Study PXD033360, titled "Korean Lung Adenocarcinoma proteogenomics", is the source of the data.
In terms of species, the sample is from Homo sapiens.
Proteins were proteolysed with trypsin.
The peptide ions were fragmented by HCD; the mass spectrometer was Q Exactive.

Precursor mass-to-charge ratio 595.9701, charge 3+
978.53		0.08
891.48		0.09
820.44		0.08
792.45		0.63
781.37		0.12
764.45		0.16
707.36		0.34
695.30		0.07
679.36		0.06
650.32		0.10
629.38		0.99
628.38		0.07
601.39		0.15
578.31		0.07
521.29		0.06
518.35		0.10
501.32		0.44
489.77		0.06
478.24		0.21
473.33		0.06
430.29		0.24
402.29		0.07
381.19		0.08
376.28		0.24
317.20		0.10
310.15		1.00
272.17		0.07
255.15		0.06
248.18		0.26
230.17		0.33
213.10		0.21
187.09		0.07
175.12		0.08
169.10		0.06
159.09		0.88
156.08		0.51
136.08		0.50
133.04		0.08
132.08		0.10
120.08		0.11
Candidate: (tmt)-SIAQYWLGC(cam)PAPGH
Assignment confidence: firm
Molecular formula: C79[13C]4H121N20[15N]O21S | Monoisotopic mass: 1784.8871 Da | Precursor mass error: +0.8 ppm | Explained intensity: 76% | Backbone bonds with an ion: 12 of 13 | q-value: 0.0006 | From protein: Vitronectin (VTN, P04004) | Specificity: one end was not made by the enzyme
Annotation: 310.15 (y3) | 629.38 (b4) | 159.09 (immonium W) | 792.45 (b5) | 156.08 (y1) | 136.08 (immonium Y) | 501.32 (b3) | 230.17 (whole tag) | 430.29 (b2) | 478.24 (y5) | 213.10 (y2) | 764.45 (a5) | 601.39 (a4) | 317.20 (b1) | 381.19 (y4) | 978.53 (b6) | 133.04 (immonium C(cam)) | 695.30 (y7) | 402.29 (a2) | 169.10 (int(PA)) | 473.33 (a3)